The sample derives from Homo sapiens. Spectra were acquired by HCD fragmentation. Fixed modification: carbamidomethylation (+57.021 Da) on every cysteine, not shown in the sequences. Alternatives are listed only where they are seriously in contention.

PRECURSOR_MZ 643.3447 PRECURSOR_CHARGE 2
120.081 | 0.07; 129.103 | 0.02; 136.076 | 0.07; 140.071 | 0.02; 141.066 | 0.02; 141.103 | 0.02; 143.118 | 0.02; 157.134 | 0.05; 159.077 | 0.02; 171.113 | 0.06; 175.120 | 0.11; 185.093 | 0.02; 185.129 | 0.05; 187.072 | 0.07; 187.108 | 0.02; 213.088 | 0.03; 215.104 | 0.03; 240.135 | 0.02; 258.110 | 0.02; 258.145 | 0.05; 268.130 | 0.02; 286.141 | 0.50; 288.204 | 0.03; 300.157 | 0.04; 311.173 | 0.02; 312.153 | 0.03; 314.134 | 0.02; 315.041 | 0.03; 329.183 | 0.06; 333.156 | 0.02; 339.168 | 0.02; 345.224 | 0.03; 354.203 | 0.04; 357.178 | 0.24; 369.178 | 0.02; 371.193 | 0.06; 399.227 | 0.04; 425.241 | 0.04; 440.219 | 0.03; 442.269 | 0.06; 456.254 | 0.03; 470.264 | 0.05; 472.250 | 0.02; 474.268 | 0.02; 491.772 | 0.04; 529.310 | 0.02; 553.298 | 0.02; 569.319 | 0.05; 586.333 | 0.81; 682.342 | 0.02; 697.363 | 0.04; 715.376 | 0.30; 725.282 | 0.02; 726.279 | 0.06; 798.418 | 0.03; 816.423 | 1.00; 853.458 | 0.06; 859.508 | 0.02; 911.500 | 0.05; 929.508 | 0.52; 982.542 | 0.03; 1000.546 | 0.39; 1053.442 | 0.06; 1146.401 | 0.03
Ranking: {"ADVALTEPNSLR": "99%"}
Modified residues: none
Chemical formula: C54H92N16O20
Intensity explained: 82%
Bond coverage: 8 of 11
Protein match: Procollagen-lysine,2-oxoglutarate 5-dioxygenase 1 (PLOD1, Q02809)
Location: 383-394
Organism: Homo sapiens
Observed mass: 1284.675 Da
Peak labels: 175.120: y1, 288.204: y2, 586.333: y5, 715.376: y6, 816.423: y7, 929.508: y8, 1000.546: y9, 187.072: b2, 286.141: b3, 357.178: b4, 470.264: b5, 472.250: y4-NH3, 697.363: y6-H2O, 798.418: y7-H2O, 911.500: y8-H2O, 456.254: y8-H2O^2+, 982.542: y9-H2O, 491.772: y9-H2O^2+, 268.130: b3-H2O, 339.168: b4-H2O, 553.298: b6-H2O, 682.342: b7-H2O, 159.077: a2, 258.145: a3, 329.183: a4, 442.269: a5, 143.118: internal VA-CO, 157.134: internal AL-CO, 171.113: internal VA, 185.129: internal AL, 187.108: internal DV-CO, 215.104: internal DV, 399.227: internal DVAL